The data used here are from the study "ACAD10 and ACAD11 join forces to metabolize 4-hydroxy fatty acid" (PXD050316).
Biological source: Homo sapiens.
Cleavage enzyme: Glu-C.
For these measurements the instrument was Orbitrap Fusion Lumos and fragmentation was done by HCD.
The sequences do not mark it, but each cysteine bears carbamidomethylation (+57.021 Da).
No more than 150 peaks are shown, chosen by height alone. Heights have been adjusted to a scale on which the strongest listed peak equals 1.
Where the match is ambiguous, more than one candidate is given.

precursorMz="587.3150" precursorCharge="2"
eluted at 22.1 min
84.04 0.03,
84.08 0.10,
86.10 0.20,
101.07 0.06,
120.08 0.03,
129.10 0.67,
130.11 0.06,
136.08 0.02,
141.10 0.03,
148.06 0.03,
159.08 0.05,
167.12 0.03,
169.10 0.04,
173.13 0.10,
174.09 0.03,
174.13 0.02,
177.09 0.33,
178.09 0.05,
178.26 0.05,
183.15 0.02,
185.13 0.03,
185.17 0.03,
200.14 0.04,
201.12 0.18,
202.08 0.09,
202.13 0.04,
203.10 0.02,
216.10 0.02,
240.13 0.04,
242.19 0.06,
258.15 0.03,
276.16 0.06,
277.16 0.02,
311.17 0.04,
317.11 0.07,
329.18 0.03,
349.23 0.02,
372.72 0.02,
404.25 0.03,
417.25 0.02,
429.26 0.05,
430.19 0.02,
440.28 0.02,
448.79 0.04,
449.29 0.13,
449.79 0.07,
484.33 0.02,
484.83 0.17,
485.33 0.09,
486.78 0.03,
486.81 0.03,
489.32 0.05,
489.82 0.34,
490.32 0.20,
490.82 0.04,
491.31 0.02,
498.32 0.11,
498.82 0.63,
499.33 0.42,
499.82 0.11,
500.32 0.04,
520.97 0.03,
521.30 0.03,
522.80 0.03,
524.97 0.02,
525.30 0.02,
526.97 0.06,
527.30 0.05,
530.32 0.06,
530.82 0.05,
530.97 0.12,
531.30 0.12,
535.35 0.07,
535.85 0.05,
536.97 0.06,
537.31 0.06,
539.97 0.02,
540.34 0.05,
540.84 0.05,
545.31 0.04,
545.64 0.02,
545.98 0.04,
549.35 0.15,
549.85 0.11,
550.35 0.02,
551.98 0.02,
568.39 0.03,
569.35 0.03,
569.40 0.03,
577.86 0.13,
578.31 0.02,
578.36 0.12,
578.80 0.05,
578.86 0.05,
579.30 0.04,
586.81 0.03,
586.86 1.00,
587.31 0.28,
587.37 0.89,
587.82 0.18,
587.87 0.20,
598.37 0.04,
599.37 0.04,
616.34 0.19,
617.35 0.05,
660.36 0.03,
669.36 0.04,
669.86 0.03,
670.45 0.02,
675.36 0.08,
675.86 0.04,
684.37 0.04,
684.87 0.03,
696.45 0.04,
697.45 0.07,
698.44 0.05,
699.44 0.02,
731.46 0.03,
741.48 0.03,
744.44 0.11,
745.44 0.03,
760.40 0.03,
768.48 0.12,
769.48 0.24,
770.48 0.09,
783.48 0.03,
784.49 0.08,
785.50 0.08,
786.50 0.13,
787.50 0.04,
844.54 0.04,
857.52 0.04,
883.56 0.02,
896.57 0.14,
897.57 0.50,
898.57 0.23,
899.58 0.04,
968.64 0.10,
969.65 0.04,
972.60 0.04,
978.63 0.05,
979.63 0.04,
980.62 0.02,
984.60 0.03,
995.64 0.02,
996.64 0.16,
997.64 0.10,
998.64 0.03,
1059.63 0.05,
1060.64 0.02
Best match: NSDLKAQLRE, probable
Mods: none | Precursor error: +0.4 ppm | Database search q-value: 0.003
Annotated peaks:
148.06: y(1)
417.25: y(3)
545.31: y(4)
616.34: y(5)
744.44: y(6)
372.72: y(6)^2+
857.52: y(7)
429.26: y(7)^2+
486.78: y(8)^2+
202.08: b(2)
317.11: b(3)
430.19: b(4)
174.09: a(2)
578.31: p-H2O^2+
578.80: p-NH3^2+
587.31: p^2+
84.04: Imm-E-H2O
84.08: Imm-K-NH3
86.10: Imm-L/I
101.07: Imm-Q
579.30: p-NH3^2+ 13C
587.82: p^2+ 13C
617.35: y(5) 13C
745.44: y(6) 13C